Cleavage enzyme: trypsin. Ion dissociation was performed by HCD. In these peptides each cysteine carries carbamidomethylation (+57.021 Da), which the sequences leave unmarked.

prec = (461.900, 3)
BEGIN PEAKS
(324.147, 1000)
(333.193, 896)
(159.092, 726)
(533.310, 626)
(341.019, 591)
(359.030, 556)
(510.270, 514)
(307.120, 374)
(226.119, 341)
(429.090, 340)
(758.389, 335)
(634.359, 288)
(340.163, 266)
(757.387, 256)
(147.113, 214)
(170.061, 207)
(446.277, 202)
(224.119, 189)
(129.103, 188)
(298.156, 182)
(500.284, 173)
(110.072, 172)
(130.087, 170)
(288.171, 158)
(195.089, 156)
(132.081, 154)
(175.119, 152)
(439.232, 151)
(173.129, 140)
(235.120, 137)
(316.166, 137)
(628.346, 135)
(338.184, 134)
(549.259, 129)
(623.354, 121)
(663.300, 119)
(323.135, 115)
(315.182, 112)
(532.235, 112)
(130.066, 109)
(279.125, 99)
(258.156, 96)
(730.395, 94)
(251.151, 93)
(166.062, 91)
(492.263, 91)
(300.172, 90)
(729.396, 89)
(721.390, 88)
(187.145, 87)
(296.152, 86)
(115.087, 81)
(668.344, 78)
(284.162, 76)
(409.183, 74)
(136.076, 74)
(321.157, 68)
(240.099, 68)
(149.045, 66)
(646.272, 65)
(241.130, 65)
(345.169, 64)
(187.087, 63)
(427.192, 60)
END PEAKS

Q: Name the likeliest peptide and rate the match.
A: WHPQNSTSIWK, 0.99

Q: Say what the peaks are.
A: y1 = 147.113; y2 = 333.193; y3 = 446.277; y4 = 533.310; y5 = 634.359; y6 = 721.390; b2 = 324.147; b4 = 549.259; b5 = 663.300; y1-18 = 129.103; y1-17 = 130.087; y2-18 = 315.182; y2-17 = 316.166; y4-18^2 = 258.156; b4-17 = 532.235; b5-17 = 646.272; a2 = 296.152; internal PQN = 340.163; internal PQNS = 427.192; imm(H) = 110.072; imm(W) = 159.092